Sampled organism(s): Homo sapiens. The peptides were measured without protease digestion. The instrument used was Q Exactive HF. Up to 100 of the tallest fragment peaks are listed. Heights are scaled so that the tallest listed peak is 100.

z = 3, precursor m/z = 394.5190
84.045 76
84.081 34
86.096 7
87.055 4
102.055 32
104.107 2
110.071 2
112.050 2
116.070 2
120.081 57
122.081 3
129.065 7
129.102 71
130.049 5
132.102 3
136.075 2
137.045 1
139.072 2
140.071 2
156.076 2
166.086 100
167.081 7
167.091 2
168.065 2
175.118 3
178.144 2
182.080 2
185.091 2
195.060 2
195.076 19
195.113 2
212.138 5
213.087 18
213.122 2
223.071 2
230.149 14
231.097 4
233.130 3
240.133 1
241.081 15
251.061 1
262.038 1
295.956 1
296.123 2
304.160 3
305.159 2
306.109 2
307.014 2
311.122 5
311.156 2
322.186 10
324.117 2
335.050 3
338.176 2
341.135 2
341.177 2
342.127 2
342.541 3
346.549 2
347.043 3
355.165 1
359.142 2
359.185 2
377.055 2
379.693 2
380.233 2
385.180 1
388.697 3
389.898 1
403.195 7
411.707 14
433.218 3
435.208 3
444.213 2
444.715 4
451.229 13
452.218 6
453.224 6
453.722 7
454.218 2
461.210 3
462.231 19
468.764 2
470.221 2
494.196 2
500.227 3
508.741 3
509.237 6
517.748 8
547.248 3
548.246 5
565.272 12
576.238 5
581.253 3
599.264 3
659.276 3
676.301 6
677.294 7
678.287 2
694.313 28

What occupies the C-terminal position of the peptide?
Phenylalanine (F).

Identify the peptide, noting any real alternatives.
#1 EETKENERF	0.99

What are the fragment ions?
ion	m/z
immonium E-H2O	84.05
immonium K-NH3	84.08
immonium N	87.06
a1+	102.06
immonium F	120.08
y1+	166.09
y1+ 13C	167.09
internal TK-H2O	212.14
internal TK	230.15
a2+	231.10
b2-H2O+	241.08
y2-NH3+	305.16
y2+	322.19
b3-H2O+	342.13
y6-NH3++	403.20
y6++	411.71
y3-H2O+	433.22
y3+	451.23
y7-H2O++	453.22
y7-NH3++	453.72
y7++	462.23
b4-H2O+	470.22
y8-H2O++	517.75
y4-NH3+	548.25
y4+	565.27
b5-H2O+	599.26
y5-H2O+	676.30
y5+	694.31